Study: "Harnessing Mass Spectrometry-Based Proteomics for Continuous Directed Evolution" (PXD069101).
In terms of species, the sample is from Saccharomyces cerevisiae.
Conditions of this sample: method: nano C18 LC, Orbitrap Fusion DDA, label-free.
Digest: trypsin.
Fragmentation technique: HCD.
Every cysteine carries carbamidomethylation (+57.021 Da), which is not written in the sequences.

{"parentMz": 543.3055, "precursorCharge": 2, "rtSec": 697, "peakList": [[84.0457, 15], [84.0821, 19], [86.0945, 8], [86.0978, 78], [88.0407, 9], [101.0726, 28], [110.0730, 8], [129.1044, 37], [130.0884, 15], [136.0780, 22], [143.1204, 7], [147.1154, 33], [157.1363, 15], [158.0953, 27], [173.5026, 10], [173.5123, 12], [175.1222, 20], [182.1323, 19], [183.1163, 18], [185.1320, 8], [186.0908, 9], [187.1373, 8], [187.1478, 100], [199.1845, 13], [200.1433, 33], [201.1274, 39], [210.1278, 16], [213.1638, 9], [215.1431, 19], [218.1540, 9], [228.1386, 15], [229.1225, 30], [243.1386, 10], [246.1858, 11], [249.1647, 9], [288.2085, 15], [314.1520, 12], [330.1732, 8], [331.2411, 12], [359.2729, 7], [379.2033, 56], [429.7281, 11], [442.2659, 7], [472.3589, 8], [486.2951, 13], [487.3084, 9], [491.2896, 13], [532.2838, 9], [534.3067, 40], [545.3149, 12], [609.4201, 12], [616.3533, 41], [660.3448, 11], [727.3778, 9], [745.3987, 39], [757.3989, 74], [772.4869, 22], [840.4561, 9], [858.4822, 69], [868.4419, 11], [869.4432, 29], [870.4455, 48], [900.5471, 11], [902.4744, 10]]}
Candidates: {"QVIEAQEIR": "99%"}
Formula: C46H80N14O16
Theoretical neutral mass: 1084.5877 Da
Mass error: +8.1 ppm
Share of listed intensity explained: 33%
Order not fixed by the main ion series: Q1-V2, Q6-E7
Peak annotations:
84.0457	E-18 immonium
86.0978	L/I immonium
101.0726	a1
158.0953	y1-17
175.1222	y1
200.1433	a2
210.1278	b2-18
228.1386	b2
288.2085	y2
534.3067	precursor-18^2+
545.3149	y4
616.3533	y5
745.3987	y6
858.4822	y7
Another precursor seems to contribute: NAQYHLLVK/2 at m/z 543.31, with y1 147.1154, b2 186.0908, y2 246.1858, b3 314.1520, y3 359.2729, y4 472.3589, y5 609.4201, y6 772.4869, b7 840.4561, y7 900.5471